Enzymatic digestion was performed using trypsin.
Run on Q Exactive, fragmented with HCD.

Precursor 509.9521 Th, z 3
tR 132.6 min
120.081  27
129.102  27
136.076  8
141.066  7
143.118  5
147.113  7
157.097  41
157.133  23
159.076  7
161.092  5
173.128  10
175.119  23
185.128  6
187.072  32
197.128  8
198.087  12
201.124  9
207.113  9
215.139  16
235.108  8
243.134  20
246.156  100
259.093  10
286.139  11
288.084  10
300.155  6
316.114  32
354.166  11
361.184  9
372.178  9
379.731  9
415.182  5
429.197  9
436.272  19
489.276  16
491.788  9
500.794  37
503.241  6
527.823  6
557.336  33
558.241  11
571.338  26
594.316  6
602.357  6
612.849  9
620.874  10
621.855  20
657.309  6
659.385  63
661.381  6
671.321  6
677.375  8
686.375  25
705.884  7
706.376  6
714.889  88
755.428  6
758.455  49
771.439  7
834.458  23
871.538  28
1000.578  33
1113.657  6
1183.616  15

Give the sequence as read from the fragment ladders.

With a charge of 3+, the precursor at m/z 509.9521 amounts to 1526.834 Da as a neutral molecule.

Take water plus a proton (19.018) as the start and read the y series from the C-terminus:
y1 175.119: +156.101 = R
y2 246.156: +71.037 = A
y3 361.184: +115.028 = D
y4 489.276: +128.092 = K
y5 602.357: +113.081 = L/I
y6 659.385: +57.028 = G
y7 758.455: +99.070 = V
y8 871.538: +113.083 = L/I
y9 1000.578: +129.040 = E
y10 1113.657: +113.079 = L/I
Interval from the last y ion to the full peptide (MH+): 414.18 = a gap, left open

b ions: N-terminus first, starting mass one proton (1.007):
b? 157.097: +156.090 = perhaps R, or G + V (order unknown)
b? 286.139: +129.042 = E
b? 415.182: +129.043 = E
b? 657.309: +242.127 = perhaps E + L/I, or K + N (order unknown)

These singly charged ions give only part of the sequence: <gap 156.090>EELELVGLKDAR. L stands for leucine or isoleucine, which have the same mass.

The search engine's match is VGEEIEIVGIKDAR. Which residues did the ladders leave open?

- VG: calculated 156.090, observed 156.090
Calculated mass 1526.830 Da; observed 1526.834 Da.

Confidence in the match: firm, 99%
Fragment assignments: y2+ at 246.156, y13++ at 714.889, y6+ at 659.385, y7+ at 758.455, b2+ at 157.097, y9++ at 500.794, y10++ at 557.336, y9+ at 1000.578, int GEE at 316.114, int GE at 187.072, y8+ at 871.538, a2+ at 129.102, y12++ at 686.375, y1+ at 175.119, int EI at 243.134, y11++ at 621.855, y8++ at 436.272, y4+ at 489.276, int EI-CO at 215.139, int EEI-H2O at 354.166, b3+ at 286.139, int EE at 259.093, int GEEI at 429.197, y3+ at 361.184, y7++ at 379.731, int EEI at 372.178, y11-H2O++ at 612.849, y9-H2O++ at 491.788, b13++ at 677.375, int GE-CO at 159.076, y13-H2O++ at 705.884, y10+ at 1113.657, y5+ at 602.357, b6+ at 657.309, y13-NH3++ at 706.376, b4+ at 415.182